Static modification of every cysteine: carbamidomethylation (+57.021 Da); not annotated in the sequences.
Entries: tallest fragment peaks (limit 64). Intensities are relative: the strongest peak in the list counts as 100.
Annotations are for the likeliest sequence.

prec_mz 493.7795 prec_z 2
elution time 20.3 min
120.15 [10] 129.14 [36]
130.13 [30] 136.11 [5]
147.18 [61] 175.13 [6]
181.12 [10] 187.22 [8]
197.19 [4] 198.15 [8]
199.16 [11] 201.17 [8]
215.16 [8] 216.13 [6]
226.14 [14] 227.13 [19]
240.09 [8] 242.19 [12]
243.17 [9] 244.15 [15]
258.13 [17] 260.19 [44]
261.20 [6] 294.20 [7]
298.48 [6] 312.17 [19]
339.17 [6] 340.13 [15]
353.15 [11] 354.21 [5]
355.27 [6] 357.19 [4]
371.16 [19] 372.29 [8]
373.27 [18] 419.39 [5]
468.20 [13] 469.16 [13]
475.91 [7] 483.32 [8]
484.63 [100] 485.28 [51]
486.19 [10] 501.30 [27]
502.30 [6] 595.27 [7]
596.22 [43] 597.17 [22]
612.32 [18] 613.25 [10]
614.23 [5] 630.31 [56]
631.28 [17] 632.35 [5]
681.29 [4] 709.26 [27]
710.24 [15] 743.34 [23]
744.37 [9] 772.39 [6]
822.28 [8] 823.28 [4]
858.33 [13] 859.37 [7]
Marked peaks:
129.14,y1-H2O
147.18,y1
226.14,b2-H2O
227.13,b2-NH3
242.19,y2-H2O
244.15,b2
260.19,y2
339.17,b3-H2O
340.13,b3-NH3
355.27,y3-H2O
357.19,b3
373.27,y3
468.20,b4-H2O
483.32,y4-H2O
484.63,precursor-H2O²⁺
501.30,y4
502.30,y4 iso1
596.22,b5-H2O
597.17,b5-H2O iso1
612.32,y5-H2O
630.31,y5
631.28,y5 iso1
709.26,b6-H2O
710.24,b6-H2O iso1
743.34,y6
744.37,y6 iso1
858.33,y7
859.37,y7 iso1
Leading candidate: QDIEQILK
Certainty: 99%
Not ruled out: none close
Calculated monoisotopic mass: 985.5444 Da | Mass error: +0.0 ppm | Intensity explained: 64% | Bonds covered: 7 of 7 | Protein: Activator 1 subunit 5 (RfC3, Q9VKW3) | Residues: 236-243 | Organism: Drosophila melanogaster | Precursor neutral mass: 985.544 Da

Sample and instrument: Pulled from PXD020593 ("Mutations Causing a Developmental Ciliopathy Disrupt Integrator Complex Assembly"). Species in the dataset: Drosophila melanogaster and Homo sapiens. The sample: strain: S2. Proteins were digested with trypsin. Recorded on Orbitrap Fusion. Fragment m/z values are accurate only to about 0.5.